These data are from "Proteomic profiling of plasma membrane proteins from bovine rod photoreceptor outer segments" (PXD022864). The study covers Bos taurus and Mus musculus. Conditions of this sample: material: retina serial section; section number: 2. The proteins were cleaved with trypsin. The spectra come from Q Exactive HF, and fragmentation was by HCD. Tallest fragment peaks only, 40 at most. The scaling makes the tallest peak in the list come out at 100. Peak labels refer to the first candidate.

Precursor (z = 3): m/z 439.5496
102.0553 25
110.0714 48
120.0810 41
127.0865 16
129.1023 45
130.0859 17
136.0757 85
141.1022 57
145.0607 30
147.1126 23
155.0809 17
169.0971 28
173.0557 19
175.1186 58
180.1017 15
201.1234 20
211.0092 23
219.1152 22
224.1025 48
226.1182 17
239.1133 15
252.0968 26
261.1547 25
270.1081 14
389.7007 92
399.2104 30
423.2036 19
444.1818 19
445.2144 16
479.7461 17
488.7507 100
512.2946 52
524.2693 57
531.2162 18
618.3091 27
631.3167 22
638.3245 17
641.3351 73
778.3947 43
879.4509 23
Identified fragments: 102.0553 -> immonium E | 110.0714 -> immonium H | 127.0865 -> GP-CO internal | 141.1022 -> PA-CO internal | 145.0607 -> a2+ | 155.0809 -> GP internal | 169.0971 -> PA internal | 173.0557 -> b2+ | 175.1186 -> y1+ | 201.1234 -> LS internal | 226.1182 -> GPA internal | 239.1133 -> TH internal | 252.0968 -> b3-H2O+ | 270.1081 -> b3+ | 389.7007 -> y6++ | 399.2104 -> y3+ | 479.7461 -> y8-H2O++ | 488.7507 -> y8++ | 512.2946 -> y4+ | 524.2693 -> y9++ | 641.3351 -> y5+ | 778.3947 -> y6+
Peptide call: DGPAPTHELSHR
Posterior probability: 99%
Formula: C55H85N19O19
Monoisotopic mass: 1315.6269 Da
Error: +0.0 ppm
Share of listed intensity explained: 63%
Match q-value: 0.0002
Taxon: Mus musculus
Measured neutral mass: 1315.627 Da